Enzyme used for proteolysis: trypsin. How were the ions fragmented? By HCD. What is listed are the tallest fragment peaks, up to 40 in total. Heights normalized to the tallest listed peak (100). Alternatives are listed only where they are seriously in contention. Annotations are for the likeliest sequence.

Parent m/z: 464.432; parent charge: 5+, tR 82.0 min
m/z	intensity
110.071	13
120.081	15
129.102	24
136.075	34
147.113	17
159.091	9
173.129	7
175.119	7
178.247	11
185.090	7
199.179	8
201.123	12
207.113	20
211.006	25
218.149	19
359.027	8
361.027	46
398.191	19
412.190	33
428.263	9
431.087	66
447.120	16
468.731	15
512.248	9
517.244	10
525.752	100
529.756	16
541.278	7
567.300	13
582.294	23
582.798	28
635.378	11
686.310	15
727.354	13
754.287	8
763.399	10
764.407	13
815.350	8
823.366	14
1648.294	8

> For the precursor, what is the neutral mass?
2317.124 Da, which is the difference m/z − 1.00728 multiplied by 5.

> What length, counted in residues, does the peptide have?
Its length is 20 residues.

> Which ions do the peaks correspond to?
y1 +K 147.11
y2 +A 218.15
y5 +HAD 541.28
y6 +W 727.35
y9^2 +PSF 529.76
b6 686.31
b7 +H 823.37
b7^2 412.19
b8^2 +L 468.73
b9^2 +N 525.75
b10^2 +L 582.29
y1-H2O 129.10
y2-NH3 201.12
b9-NH3^2 517.24
imm. H 110.07
imm. F 120.08
imm. W 159.09
b10^2 isotope 582.80

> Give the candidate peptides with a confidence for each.
IRDDEGHLNLPPSFWHADAK (99%)

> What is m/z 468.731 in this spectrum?
The peak at m/z 468.731 comes from b8^2, that is, the first 8 residues (IRDDEGHL), charge 2+.

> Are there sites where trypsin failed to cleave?
missed=1; after R2.